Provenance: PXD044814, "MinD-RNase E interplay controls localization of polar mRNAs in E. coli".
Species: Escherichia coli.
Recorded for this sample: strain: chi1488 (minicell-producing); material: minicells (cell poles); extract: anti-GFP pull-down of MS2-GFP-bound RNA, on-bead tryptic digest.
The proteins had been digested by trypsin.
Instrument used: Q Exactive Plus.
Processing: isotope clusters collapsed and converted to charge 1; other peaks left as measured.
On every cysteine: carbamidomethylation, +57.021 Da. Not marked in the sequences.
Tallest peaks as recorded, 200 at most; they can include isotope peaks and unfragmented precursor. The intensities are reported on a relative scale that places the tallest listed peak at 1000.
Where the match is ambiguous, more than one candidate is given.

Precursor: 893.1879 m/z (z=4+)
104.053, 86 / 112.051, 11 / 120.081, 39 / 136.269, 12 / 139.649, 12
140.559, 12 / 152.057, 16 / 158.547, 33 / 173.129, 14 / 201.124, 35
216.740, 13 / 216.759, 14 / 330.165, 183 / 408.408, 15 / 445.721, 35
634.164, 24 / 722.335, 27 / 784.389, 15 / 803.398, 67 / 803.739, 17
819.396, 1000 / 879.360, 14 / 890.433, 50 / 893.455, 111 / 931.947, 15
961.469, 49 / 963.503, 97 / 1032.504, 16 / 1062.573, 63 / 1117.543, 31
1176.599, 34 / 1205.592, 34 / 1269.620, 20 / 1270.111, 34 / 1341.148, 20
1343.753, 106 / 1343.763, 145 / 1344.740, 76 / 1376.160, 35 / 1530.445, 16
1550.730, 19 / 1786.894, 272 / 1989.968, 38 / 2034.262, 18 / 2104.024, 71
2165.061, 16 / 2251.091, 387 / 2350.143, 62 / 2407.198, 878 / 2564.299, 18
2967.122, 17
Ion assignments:
* 104.053 = imm. M
* 120.081 = imm. F
* 173.129 = int(TV-CO)
* 201.124 = int(TV)
* 330.165 = int(TVE)
* 445.721 = y10 2+
* 722.335 = y8
* 819.396 = y9
* 890.433 = y10
* 961.469 = y11
* 1032.504 = y12
* 1117.543 = b21-NH3 2+
* 1269.620 = b24 2+
* 1270.111 = b24 2+ isotope
* 1376.160 = b27 2+
* 1989.968 = b18
* 2104.024 = b20
* 2251.091 = b21
* 2350.143 = b22
* 2407.198 = b23
Rank 1: EIIDSRGNPTVEAEVHLEGGFVGMAAAPSGASTGSR [90%]
Formula: C150H241N45O54S
Precursor error: +0.2 ppm
Intensity explained: 70%
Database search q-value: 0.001
Source protein: Enolase (eno, P0A6Q1)
Position in protein: 11-46
Protein's organism: Escherichia coli